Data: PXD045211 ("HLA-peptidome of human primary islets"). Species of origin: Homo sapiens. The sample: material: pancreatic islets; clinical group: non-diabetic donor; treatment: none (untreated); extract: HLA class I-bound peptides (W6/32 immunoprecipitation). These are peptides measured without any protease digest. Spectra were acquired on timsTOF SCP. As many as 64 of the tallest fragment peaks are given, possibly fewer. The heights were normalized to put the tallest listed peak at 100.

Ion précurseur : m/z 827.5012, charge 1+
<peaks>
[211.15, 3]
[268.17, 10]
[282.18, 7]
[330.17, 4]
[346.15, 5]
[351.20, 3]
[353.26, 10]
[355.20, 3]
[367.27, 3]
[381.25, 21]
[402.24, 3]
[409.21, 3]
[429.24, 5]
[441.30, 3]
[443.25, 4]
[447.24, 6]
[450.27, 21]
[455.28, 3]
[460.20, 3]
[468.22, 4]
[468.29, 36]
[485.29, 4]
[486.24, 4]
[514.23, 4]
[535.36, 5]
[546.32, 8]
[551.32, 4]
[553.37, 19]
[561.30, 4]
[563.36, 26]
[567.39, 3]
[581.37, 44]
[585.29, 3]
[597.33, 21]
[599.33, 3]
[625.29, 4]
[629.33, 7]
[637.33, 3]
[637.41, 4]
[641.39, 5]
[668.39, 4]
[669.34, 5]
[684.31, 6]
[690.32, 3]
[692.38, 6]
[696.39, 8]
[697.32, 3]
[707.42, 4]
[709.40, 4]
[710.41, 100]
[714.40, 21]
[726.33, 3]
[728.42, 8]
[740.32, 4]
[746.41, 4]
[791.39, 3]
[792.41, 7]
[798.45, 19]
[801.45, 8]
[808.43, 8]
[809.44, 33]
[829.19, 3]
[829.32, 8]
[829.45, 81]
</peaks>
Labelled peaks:
211.15 → b2
268.17 → int PAV
282.18 → b3
330.17 → int SLE
353.26 → a4
355.20 → int PAVS
381.25 → b4
429.24 → y4-H2O
447.24 → y4
450.27 → b5-H2O
468.29 → b5
546.32 → y5
553.37 → a6
563.36 → b6-H2O
581.37 → b6
597.33 → int PAVSLE
599.33 → y6-H2O
692.38 → b7-H2O
696.39 → y7-H2O
710.41 → b7
714.40 → y7
Candidate: LPAVSLEV
Estimated probability: 0.98
Mods: none | Chemical formula: C38H66N8O12 | Calculated mass: 826.4800 Da | Error: +16.8 ppm | Bonds covered: 7 of 7 | Source protein: Bromodomain adjacent to zinc finger domain protein 2A (BAZ2A, Q9UIF9) | Protein positions: 477-484 | Precursor neutral mass: 826.494 Da | Order not shown by the fragments: none